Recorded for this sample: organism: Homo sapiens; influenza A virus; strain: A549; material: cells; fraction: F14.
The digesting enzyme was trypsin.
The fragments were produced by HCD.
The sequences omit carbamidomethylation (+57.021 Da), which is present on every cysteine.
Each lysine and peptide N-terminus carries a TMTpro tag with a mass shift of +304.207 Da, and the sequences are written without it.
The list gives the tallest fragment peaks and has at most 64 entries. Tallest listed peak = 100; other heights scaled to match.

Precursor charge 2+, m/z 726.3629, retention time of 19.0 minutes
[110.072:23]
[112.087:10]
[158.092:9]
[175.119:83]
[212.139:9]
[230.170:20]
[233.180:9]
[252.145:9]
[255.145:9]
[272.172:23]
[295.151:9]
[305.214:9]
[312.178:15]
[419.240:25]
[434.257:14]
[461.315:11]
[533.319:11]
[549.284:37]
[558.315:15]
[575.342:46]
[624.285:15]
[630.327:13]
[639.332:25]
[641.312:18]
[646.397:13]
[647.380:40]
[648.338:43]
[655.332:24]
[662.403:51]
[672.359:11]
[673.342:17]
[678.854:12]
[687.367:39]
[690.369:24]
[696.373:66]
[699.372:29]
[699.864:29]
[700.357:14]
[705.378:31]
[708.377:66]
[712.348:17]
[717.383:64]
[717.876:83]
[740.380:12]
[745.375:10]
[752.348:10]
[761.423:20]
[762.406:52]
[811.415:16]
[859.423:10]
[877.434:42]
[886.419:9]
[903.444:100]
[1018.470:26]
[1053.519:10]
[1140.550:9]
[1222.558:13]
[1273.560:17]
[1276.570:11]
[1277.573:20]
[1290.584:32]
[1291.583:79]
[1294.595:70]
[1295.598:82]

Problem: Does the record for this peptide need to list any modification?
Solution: No modification to report.

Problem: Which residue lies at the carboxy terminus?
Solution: Arginine, R.

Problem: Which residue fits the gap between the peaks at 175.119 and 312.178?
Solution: Measured gap 137.059 versus residue mass 137.059: a match to histidine (H).

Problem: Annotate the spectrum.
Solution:
y1 +R	175.119
y2 +H	312.178
y6	641.312
y7 +V	740.380
y8 +Y	903.444
y9 +D	1018.470
b1 +E	434.257
b2 +D	549.284
b3 +Y	712.348
b4 +V	811.415
b7 +GGQ	1053.519
b8 +S	1140.550
y1-NH3	158.092
y2-NH3	295.151
y6-NH3	624.285
y8-NH3	886.419
immonium H	110.072
immonium R-NH3	112.087
whole tag	305.214

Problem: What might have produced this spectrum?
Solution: EDYVGGQSHR (confidence 0.99)
Probable second peptide in the scan: RADDDRFPR/2 at m/z 726.39, with y2 272.172, y3 419.240, y4 575.342, b3 647.380, y5 690.369, b4 762.406, b5 877.434